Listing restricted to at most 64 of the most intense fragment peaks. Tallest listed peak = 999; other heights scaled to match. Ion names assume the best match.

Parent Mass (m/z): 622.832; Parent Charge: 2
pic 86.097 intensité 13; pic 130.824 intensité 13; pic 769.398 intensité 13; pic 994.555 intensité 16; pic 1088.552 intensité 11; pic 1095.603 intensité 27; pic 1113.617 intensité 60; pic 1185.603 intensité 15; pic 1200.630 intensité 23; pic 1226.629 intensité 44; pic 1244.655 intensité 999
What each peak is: p at 1244.655 | b9 at 1095.603 | b8 at 994.555 | imm(L/I) at 86.097 | y9 at 1088.552
Peptide call: RPRPSWITTM [high]
Chemical formula: C55H89N17O14S; Theoretical neutral mass: 1243.6496 Da; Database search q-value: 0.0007; Organism: Homo sapiens; Precursor neutral mass: 1243.649 Da; Stretches of unproven order: P2-T8

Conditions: Taxonomy: Homo sapiens. The peptides were analyzed without enzymatic digestion. Instrument: orbitrap.